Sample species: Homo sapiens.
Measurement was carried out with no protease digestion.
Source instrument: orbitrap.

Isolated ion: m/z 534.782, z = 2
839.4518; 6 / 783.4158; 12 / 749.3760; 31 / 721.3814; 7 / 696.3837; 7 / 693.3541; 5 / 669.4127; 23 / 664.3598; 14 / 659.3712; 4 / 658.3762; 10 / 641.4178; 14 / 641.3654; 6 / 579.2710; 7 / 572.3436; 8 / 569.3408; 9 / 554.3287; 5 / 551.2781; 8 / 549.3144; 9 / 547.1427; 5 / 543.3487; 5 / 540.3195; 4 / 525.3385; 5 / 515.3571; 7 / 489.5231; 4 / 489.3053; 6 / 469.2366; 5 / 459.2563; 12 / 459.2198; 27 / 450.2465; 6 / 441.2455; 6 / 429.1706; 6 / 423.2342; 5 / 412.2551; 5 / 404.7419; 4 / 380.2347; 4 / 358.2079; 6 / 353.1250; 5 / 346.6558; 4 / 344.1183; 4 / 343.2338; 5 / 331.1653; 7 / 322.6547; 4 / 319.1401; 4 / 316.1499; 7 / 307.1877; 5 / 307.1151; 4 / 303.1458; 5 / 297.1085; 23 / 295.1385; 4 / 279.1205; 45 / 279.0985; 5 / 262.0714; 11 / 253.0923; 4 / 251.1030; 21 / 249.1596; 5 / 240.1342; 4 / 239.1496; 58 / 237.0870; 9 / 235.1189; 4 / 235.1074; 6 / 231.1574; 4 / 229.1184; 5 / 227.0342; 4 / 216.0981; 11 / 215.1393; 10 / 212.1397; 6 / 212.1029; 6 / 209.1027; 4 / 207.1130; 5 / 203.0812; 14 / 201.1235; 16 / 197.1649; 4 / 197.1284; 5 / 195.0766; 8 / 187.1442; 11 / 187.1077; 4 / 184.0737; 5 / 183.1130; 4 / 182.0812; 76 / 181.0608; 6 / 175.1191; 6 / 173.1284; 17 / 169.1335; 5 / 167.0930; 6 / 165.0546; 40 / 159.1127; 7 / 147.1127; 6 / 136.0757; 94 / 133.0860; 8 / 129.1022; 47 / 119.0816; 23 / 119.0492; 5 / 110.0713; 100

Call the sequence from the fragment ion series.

The precursor sits at m/z 534.782 with charge 2+, so the neutral mass is 1067.549 Da.

Series: y; read from: C-terminus; start: water plus a proton (19.018):
y1 182.0812: +163.0634 = Y
y2 297.1085: +115.0273 = D
y ion 839.4518: +542.3433 = an open gap
Between the last y ion and the whole peptide (MH+): 229.10 = a gap that may be Q + T (this step gives no order)

Take a proton (1.007) as the start and read the b series from the N-terminus:
b ion 358.2079: +357.2006 = an open gap
b ion 459.2563: +101.0484 = T
b ion 572.3436: +113.0873 = L/I
b ion 659.3712: +87.0276 = S
MH+ - H2O - last b ion: 391.17 = an open gap

Between the cleavages of b 358.2079 and y 839.4518, by the precursor mass: 128.10 = K
Between the cleavages of b 659.3712 and y 297.1085, by the precursor mass: 113.08 = L/I

Combined: {229.10}KTLSLDY. These steps give only the mass of each gap. Mass does not tell L from I, so L stands for either.

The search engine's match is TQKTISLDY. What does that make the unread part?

229.10 Da is TQ, whose residues add up to 229.106.
Calculated mass 1067.550 Da; observed 1067.549 Da.

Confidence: 0.99
What each peak is: y1 (182.0812), y2 (297.1085), y7 (839.4518), b3 (358.2079), b4 (459.2563), b5 (572.3436), b6 (659.3712), y2-H2O (279.0985), b2-H2O (212.1029), b4-H2O (441.2455), b5-H2O (554.3287), b6-H2O (641.3654), internal SLD (316.1499), internal KTI (343.2338), imm(Y) (136.0757)
Probably mixed in: GTQSFVFQR, charge 2, m/z 535.27; its peaks: y1 (175.1191), y3 (450.2465), y4 (549.3144), y5 (696.3837), y6 (783.4158)